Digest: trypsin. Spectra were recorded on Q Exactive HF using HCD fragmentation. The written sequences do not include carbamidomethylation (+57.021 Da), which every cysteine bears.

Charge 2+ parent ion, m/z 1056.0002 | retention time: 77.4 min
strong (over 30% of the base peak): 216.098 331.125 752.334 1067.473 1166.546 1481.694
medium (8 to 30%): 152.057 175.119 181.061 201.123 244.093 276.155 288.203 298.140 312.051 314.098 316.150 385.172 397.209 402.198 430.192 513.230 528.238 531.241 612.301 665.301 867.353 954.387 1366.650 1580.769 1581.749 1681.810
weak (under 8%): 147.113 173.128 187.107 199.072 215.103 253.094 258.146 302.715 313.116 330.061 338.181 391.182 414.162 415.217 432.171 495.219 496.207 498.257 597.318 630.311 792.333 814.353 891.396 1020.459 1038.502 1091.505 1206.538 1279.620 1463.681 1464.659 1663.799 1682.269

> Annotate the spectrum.
- 147.113: y(1) +K
- 276.155: y(2) +E
- 391.182: y(3) +D
- 528.238: y(4) +H
- 665.301: y(5) +H
- 752.334: y(6) +S
- 867.353: y(7) +D
- 954.387: y(8) +S
- 1067.473: y(9) +L
- 1166.546: y(10) +V
- 1279.620: y(11) +I
- 1366.650: y(12) +S
- 1481.694: y(13) +D
- 1580.769: y(14) +V
- 1681.810: y(15) +T
- 216.098: b(2) +SQ
- 331.125: b(3) +D
- 430.192: b(4) +V
- 531.241: b(5) +T
- 630.311: b(6) +V
- 258.146: y(2)-H2O
- 1463.681: y(13)-H2O
- 1464.659: y(13)-NH3
- 1663.799: y(15)-H2O
- 199.072: b(2)-NH3
- 313.116: b(3)-H2O
- 314.098: b(3)-NH3
- 513.230: b(5)-H2O
- 612.301: b(6)-H2O
- 814.353: b(8)-H2O
- 402.198: a(4)
- 173.128: int. VT-CO
- 187.107: int. DV-CO
- 201.123: int. VT
- 215.103: int. DV
- 244.093: int. QD
- 253.094: int. HD
- 298.140: int. DVT-H2O
- 316.150: int. DVT
- 415.217: int. DVTV

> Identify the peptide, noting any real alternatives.
* SQDVTVDSIVLSDSHHDEK 99%

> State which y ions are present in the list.
y1, y2, y3, y4, y5, y6, y7, y8, y9, y10, y11, y12, y13, y14 and y15.

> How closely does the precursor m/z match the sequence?
Since the calculated m/z is 1055.9980, the error works out to +2.1 ppm.

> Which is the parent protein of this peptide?
Transmembrane protein 53 (CELE_T10B11.6, Q9TZH8, Caenorhabditis elegans), residues 49 to 67.

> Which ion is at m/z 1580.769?
The peak at m/z 1580.769 is the ion y(14), which here means the last 14 residues (VDSIVLSDSHHDEK), charge 1+.